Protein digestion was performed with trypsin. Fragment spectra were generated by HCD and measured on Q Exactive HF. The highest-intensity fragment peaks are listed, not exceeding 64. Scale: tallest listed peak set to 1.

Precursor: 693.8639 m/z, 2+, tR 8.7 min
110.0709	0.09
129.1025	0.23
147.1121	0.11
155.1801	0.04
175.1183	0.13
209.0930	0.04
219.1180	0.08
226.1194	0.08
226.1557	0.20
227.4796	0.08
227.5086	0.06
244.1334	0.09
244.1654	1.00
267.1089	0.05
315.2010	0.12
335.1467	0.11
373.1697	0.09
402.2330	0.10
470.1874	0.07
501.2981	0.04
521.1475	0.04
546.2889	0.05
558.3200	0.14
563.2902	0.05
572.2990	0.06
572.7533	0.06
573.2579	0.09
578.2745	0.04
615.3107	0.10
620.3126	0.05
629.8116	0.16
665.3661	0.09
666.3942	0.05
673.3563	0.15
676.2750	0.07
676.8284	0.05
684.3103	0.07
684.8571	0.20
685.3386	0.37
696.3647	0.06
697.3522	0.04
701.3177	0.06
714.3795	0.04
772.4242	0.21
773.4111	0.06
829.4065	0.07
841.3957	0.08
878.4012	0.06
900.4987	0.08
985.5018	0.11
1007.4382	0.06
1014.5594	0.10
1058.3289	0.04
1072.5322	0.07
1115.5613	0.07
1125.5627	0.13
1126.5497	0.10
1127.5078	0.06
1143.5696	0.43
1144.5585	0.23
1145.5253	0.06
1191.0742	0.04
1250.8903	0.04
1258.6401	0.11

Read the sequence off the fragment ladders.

Given a precursor m/z of 693.8639 and a charge of 2+, the neutral mass equals 1385.713 Da.

y series | from C-terminus | start H2O + H+ (19.018):
y1 147.1121: +128.0943 = K
y2 244.1654: +97.0533 = P
y3 315.2010: +71.0356 = A
y4 402.2330: +87.0320 = S
y5 501.2981: +99.0651 = V
y6 558.3200: +57.0219 = G
y7 673.3563: +115.0363 = D
y8 772.4242: +99.0679 = V
y10 1014.5594: +242.1352 = possibly E + L/I, or K + N
y12 1258.6401: +244.0807 = possibly D + E, or M(+15.99) + P
Spacing between the final y ion and MH+: 128.08 = K

The b series is read from the N-terminus and starts from a proton (1.007):
b2 244.1334: +243.1261 = possibly D + K, or R + S
b3 373.1697: +129.0363 = E
b5 615.3107: +242.1410 = possibly E + L/I, or K + N
b6 714.3795: +99.0688 = V
b7 829.4065: +115.0270 = D
b? 985.5018: +156.0953 = possibly R, or G + V
b? 1072.5322: +87.0304 = S
b? 1143.5696: +71.0374 = A
From the end of the b ladder to the whole peptide (MH+, less water): 225.14 = possibly K + P

Between the cleavages of b 244.1334 and y 1258.6401, by the precursor mass: 115.05 = D

Sequence with mass gaps: KDE(242.1410 Da)VDGVSAPK.

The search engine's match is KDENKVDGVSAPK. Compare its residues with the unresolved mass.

Gap 242.1410 -> NK (242.138)
The peptide's calculated mass is 1385.715 Da.

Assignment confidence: confident
Marked peaks: 129.1025 -> y1-H2O | 147.1121 -> y1 | 226.1194 -> b2-H2O | 226.1557 -> y2-H2O | 244.1334 -> b2 | 244.1654 -> y2 | 315.2010 -> y3 | 373.1697 -> b3 | 402.2330 -> y4 | 470.1874 -> b4-NH3 | 501.2981 -> y5 | 558.3200 -> y6 | 563.2902 -> b11-H2O^2+ | 572.2990 -> y11^2+ | 615.3107 -> b5 | 629.8116 -> y12^2+ | 673.3563 -> y7 | 684.8571 -> prec-H2O^2+ | 685.3386 -> prec-NH3^2+ | 696.3647 -> b6-H2O | 697.3522 -> b6-NH3 | 714.3795 -> b6 | 772.4242 -> y8 | 829.4065 -> b7 | 900.4987 -> y9 | 985.5018 -> b9 | 1014.5594 -> y10 | 1072.5322 -> b10 | 1125.5627 -> b11-H2O | 1126.5497 -> b11-NH3 | 1143.5696 -> b11 | 1258.6401 -> y12